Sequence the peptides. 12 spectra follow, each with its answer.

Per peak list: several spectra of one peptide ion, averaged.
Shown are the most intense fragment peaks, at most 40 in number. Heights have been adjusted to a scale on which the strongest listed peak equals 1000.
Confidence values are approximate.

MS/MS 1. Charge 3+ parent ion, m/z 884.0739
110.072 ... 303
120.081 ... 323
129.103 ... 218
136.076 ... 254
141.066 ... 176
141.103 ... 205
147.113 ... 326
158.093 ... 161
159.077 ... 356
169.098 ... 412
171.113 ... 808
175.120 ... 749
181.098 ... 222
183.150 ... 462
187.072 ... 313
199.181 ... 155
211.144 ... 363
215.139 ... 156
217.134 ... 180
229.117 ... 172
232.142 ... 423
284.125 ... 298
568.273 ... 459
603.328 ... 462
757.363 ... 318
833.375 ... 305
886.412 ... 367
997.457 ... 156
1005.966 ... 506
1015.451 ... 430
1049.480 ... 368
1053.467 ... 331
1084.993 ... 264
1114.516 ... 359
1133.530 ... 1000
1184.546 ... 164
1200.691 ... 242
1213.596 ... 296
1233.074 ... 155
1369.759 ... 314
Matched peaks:
175.120: y1
757.363: y5
886.412: y6
1015.451: y7
1114.516: y8
1213.596: y9
833.375: y13++
1005.966: y16++
1049.480: y17++
1084.993: y18++
1133.530: y19++
187.072: b2
284.125: b3
158.093: y1-NH3
159.077: a2
141.103: internal PA-CO
169.098: internal PA
229.117: internal VE
120.081: immonium F
136.076: immonium Y
Top hit: GEPTPASPFTPFADVVEEYQQYR and a sodium ion in place of a proton (+21.982 Da), position not fixed by the fragments
Confidence: secure, 99%

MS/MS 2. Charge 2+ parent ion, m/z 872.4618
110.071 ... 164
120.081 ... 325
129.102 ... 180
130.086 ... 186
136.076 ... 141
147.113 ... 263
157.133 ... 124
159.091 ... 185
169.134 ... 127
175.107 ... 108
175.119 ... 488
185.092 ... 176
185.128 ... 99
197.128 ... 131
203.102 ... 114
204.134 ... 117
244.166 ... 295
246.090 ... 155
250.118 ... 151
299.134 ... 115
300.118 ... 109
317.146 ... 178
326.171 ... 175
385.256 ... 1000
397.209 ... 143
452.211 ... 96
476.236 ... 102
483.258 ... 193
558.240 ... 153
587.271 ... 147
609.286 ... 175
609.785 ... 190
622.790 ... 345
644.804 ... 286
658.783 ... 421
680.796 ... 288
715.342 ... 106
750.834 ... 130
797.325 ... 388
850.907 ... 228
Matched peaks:
147.113: y1
204.134: y2
203.102: b2
317.146: b3
129.102: y1-H2O
130.086: y1-NH3
185.092: b2-H2O
299.134: b3-H2O
300.118: b3-NH3
175.107: a2
120.081: immonium F
136.076: immonium Y
Top hit: TTNYIF[Deamidated]VTGGVVSSLGK
Confidence: probable, 90%
Monoisotopic mass: 1742.9091 Da
Residues whose order the peaks leave open: Y4-L15

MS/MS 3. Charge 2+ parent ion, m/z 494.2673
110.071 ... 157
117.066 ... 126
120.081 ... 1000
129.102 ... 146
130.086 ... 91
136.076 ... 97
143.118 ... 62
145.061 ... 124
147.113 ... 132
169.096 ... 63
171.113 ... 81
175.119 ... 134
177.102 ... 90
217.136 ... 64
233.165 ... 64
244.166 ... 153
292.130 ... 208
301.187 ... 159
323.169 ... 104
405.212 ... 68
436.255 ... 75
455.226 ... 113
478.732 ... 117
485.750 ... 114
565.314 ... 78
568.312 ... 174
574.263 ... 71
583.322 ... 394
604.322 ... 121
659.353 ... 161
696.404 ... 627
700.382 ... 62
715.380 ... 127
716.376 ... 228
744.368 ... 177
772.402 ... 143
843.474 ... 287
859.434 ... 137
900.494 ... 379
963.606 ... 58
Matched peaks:
169.096: y1
323.169: y3
436.255: y4
583.322: y5
696.404: y6
843.474: y7
900.494: y8
145.061: b2
292.130: b3
405.212: b4
117.066: a2
485.750: prec-NH3++
143.118: internal IG-CO
171.113: internal IG
120.081: immonium F
Top hit: SGFIFIGPK + a sodium ion in place of a proton (+21.982 Da) (site open)
Confidence: secure, 99%

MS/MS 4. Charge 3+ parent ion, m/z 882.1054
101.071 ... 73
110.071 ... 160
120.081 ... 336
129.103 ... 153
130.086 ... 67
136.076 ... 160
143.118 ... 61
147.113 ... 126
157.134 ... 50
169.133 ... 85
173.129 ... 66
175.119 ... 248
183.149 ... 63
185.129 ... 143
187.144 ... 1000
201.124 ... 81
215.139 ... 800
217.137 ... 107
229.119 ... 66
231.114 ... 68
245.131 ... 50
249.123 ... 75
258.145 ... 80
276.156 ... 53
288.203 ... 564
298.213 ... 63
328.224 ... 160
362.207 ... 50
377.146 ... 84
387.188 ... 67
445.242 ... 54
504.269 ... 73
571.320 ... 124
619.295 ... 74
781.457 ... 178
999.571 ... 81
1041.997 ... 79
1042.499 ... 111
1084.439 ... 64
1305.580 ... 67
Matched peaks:
175.119: y1
288.203: y2
571.320: y5
781.457: y7
999.571: y9
1041.997: y20++
215.139: b2
362.207: b3
445.242: b4-H2O
187.144: a2
173.129: internal TV-CO
201.124: internal TV
229.119: internal DI
231.114: internal FT-H2O
249.123: internal FT
258.145: internal VSA
101.071: immonium Q
120.081: immonium F
136.076: immonium Y
1042.499: y20++ isotope
Top hit: TLFTVSAGGQPAYSQDFAPLPADIR with a sodium ion in place of a proton (+21.982 Da); the site is not settled
Confidence: probable, 90%

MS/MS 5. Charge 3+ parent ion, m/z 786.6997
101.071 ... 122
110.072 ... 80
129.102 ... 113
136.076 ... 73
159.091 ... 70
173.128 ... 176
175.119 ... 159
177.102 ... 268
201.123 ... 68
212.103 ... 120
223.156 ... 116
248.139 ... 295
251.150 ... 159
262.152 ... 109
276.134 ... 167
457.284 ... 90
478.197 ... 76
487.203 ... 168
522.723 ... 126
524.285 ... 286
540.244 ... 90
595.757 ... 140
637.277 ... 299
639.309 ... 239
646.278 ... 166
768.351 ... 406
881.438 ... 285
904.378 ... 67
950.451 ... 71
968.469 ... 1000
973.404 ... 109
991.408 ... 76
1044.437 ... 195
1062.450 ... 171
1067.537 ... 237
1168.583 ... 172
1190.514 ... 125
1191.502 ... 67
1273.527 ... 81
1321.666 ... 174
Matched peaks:
175.119: y1
262.152: y2
524.285: y4
639.309: y5
768.351: y6
881.438: y7
968.469: y8
1067.537: y9
1168.583: y10
276.134: b2
904.378: b8
991.408: b9
1062.450: b10
1190.514: b11
595.757: b11++
646.278: b12++
950.451: y8-H2O
973.404: b9-H2O
487.203: b9-H2O++
1044.437: b10-H2O
522.723: b10-H2O++
637.277: b12-H2O++
177.102: a1
248.139: a2
173.128: internal TV-CO
201.123: internal TV
101.071: immonium Q
110.072: immonium H
136.076: immonium Y
1191.502: b11 isotope
Top hit: [Carbamidomethyl]-FASTHTDSSAQTVSLEDYVSR
Confidence: probable, 85%
Alternative assignments: FASTH[Carbamidomethyl]TDSSAQTVSLEDYVSR - outside chance, 10%
The site of the modification is ambiguous.
Monoisotopic mass: 2357.0771 Da
Residues whose order the peaks leave open: F1-A2, S3-S8, Y18-V19

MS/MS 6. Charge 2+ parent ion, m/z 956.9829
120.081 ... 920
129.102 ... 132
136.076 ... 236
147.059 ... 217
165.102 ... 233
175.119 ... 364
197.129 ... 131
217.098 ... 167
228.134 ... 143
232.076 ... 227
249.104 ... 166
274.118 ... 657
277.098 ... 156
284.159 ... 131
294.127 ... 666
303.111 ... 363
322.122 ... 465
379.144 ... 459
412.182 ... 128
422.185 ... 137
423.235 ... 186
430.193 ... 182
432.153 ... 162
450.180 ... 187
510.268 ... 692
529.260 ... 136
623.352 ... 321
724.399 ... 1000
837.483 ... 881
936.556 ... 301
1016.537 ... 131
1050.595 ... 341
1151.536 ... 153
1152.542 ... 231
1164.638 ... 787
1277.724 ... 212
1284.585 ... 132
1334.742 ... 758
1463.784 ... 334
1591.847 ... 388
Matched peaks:
175.119: y1
423.235: y3
510.268: y4
623.352: y5
724.399: y6
837.483: y7
936.556: y8
1050.595: y9
1164.638: y10
1277.724: y11
1334.742: y12
1463.784: y13
1591.847: y15
322.122: b2
379.144: b3
450.180: b4
294.127: a2
422.185: a4
228.134: internal LN
232.076: internal C[Propionamide]G
303.111: internal C[Propionamide]GA
432.153: internal C[Propionamide]GAE
120.081: immonium F
Top hit: FC[Propionamide]GAEGLNNVITLSTFR
Confidence: secure, 99%
Monoisotopic mass: 1911.9513 Da
Residues whose order the peaks leave open: F1-C2, T15-F16

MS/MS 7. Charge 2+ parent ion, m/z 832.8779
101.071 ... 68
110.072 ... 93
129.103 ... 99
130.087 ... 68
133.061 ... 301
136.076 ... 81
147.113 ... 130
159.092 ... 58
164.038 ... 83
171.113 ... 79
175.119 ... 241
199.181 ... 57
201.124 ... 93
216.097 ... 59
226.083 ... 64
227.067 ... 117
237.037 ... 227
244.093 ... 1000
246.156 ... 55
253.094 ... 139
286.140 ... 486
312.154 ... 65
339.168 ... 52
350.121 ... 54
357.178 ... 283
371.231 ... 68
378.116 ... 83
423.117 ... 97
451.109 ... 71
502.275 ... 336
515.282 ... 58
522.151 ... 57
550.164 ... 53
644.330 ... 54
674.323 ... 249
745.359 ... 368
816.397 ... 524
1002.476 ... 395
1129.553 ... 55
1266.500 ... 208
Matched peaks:
175.119: y1
246.156: y2
502.275: y4
674.323: y6
745.359: y7
816.397: y8
1002.476: y9
244.093: internal AGD
286.140: internal GDL
101.071: immonium Q
159.092: immonium W
Top hit: [Benzoyl]-IGDLC[Carbamidomethyl]WAAGDQQAR
Confidence: secure, 99%
Monoisotopic mass: 1663.7413 Da
Residues whose order the peaks leave open: I1-C5, G9-D10

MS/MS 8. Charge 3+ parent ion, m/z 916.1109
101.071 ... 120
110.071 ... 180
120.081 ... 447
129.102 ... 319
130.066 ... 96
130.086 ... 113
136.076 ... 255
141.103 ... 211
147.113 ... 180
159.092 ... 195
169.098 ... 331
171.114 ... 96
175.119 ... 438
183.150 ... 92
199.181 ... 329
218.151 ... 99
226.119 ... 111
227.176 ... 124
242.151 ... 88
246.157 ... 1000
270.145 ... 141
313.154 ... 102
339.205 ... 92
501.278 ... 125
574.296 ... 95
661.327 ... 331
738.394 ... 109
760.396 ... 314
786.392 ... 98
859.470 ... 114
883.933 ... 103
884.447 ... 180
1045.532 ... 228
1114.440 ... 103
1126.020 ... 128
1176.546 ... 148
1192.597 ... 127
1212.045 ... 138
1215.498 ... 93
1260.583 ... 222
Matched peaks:
175.119: y1
246.157: y2
574.296: y6
661.327: y7
760.396: y8
859.470: y9
1045.532: y11
1192.597: y12
1126.020: y21++
1176.546: y22++
1212.045: y23++
1260.583: y24++
227.176: b2
199.181: a2
141.103: internal PA-CO
169.098: internal PA
270.145: internal PAT
101.071: immonium Q
120.081: immonium F
136.076: immonium Y
Top hit: LLPATSAQEEYDTLFGEVVSAAADAR + a sodium ion in place of a proton (+21.982 Da) (site open)
Confidence: probable, 90%

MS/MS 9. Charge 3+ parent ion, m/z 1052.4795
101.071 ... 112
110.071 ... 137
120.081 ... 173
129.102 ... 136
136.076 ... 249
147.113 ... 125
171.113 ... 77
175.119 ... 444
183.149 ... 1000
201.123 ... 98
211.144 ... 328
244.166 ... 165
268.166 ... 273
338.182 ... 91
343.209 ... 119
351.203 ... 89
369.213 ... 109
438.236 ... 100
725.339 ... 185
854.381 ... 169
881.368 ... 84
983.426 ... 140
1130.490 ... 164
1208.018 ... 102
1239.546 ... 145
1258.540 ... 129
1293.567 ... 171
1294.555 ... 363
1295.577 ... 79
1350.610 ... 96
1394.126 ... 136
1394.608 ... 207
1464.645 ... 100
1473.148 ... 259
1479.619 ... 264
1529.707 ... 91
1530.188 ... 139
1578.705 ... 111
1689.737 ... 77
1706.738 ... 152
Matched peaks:
175.119: y1
338.182: y2
725.339: y5
854.381: y6
983.426: y7
1130.490: y8
1293.567: y9
1479.619: y11
1578.705: y12
1706.738: y13
1208.018: y19++
1258.540: y20++
1350.610: y22++
1394.126: y23++
1473.148: y25++
1529.707: y26++
211.144: b2
268.166: b3
369.213: b4
1689.737: y13-NH3
1464.645: y25-NH3++
351.203: b4-H2O
438.236: b5-H2O
183.149: a2
171.113: internal LG
201.123: internal SL
101.071: immonium Q
120.081: immonium F
136.076: immonium Y
1394.608: y23++ isotope
1530.188: y26++ isotope
Top hit: PLGTSLATSQEINDQVGEYFEEC[Carbamidomethyl]QVYR with a sodium ion in place of a proton (+21.982 Da) (unlocalised)
Confidence: secure, 99%

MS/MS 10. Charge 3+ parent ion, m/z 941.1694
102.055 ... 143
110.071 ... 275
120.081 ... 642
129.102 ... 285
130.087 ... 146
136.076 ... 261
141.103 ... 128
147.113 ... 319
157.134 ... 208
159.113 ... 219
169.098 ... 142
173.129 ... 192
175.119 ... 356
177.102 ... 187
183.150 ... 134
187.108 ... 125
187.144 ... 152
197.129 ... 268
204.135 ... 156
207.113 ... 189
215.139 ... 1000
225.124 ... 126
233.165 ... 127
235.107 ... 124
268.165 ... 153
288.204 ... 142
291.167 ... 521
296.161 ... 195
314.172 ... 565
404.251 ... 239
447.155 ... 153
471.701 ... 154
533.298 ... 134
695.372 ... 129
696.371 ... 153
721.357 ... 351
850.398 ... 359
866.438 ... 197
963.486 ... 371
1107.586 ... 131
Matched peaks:
147.113: y1
204.135: y2
291.167: y3
404.251: y4
533.298: y5
721.357: y7
850.398: y8
963.486: y9
695.372: y13++
129.102: y1-H2O
130.087: y1-NH3
187.108: y2-NH3
173.129: a2
296.161: internal ELA-H2O
314.172: internal ELA
447.155: internal EGME
102.055: immonium E
Top hit: LSLEKM[Oxidation]TISVEGKELALLEGMEISGK
Confidence: probable, 90%
Monoisotopic mass: 2820.4864 Da
Residues whose order the peaks leave open: L1-K13, E14-L17, G20-M21

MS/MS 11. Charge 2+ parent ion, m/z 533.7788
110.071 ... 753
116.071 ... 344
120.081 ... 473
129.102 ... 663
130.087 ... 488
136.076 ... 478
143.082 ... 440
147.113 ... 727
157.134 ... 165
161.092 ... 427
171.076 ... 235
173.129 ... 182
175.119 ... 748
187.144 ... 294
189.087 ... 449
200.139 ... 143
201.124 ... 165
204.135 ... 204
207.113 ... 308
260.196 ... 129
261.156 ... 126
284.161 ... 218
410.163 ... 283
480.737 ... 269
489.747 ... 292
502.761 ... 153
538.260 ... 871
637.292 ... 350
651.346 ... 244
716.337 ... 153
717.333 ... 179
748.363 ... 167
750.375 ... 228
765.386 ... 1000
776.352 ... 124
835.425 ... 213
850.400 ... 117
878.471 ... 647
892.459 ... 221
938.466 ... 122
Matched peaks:
538.260: y6
651.346: y7
765.386: y8
878.471: y9
189.087: b2
748.363: y8-NH3
171.076: b2-H2O
284.161: b3-H2O
161.092: a2
Top hit: STLNIPGTGGK + a sodium ion in place of a proton (+21.982 Da) (site open)
Confidence: probable, 90%

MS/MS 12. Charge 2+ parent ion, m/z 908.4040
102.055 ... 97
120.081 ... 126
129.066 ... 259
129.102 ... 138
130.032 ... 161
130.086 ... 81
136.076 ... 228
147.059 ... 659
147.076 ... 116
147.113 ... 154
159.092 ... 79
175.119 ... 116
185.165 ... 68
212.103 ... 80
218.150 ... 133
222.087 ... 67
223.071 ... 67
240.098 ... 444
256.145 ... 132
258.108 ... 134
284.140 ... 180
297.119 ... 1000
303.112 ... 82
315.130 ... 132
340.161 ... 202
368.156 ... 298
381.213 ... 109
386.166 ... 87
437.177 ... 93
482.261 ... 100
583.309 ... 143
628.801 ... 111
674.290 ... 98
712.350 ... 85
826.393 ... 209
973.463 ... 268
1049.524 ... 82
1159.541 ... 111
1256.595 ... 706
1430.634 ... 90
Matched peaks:
147.113: y1
218.150: y2
381.213: y3
482.261: y4
583.309: y5
712.350: y6
826.393: y7
973.463: y8
1159.541: y9
1256.595: y10
628.801: y10++
1430.634: y11
258.108: b2
315.130: b3
386.166: b4
129.102: y1-H2O
130.086: y1-NH3
240.098: b2-H2O
297.119: b3-H2O
368.156: b4-H2O
102.055: a1
129.066: internal GA
256.145: internal PW-CO
284.140: internal PW
303.112: internal GAC[Propionamide]
674.290: internal PWFNE
120.081: immonium F
136.076: immonium Y
159.092: immonium W
Top hit: EQGAC[Propionamide]PWFNETTYAK
Confidence: secure, 99%
Monoisotopic mass: 1814.7934 Da
Residues whose order the peaks leave open: E1-Q2

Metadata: Species of origin: Escherichia coli. The data were collected using HCD fragmentation.